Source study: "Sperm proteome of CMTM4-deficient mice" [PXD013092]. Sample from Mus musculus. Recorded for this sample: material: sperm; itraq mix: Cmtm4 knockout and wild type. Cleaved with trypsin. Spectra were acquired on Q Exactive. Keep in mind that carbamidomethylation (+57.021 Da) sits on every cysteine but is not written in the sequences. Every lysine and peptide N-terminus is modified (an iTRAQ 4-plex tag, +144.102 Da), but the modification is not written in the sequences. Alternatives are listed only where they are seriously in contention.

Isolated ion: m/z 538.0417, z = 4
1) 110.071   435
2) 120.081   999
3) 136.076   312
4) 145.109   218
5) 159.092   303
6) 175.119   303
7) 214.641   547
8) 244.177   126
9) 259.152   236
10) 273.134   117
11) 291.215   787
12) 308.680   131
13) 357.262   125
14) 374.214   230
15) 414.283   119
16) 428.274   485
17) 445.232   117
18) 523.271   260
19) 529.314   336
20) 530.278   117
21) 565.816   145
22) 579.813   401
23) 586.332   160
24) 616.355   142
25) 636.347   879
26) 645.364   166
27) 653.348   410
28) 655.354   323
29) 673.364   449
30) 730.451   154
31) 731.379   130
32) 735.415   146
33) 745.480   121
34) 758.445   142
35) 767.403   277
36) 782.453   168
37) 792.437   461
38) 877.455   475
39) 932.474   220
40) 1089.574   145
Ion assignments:
m/z 291.215: y1+
m/z 428.274: y2+
m/z 214.641: y2++
m/z 616.355: y4+
m/z 308.680: y4++
m/z 731.379: y5+
m/z 259.152: b1+
m/z 445.232: b2+
m/z 523.271: b7++
m/z 579.813: b8++
m/z 653.348: b9++
m/z 767.403: b11++
m/z 110.071: immonium H
m/z 120.081: immonium F
m/z 136.076: immonium Y
m/z 159.092: immonium W
m/z 145.109: whole tag
Assignment: NWPSRPYLFLDSTHK (prob. 99%)
Formula: C95[13C]6H149N25[15N]2O25; Theoretical neutral mass: 2148.1360 Da; Precursor mass error: +0.8 ppm; Matched intensity: 52%; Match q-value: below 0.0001; Protein: Unconventional myosin-Ib (Myo1b, P46735); Location: 869-883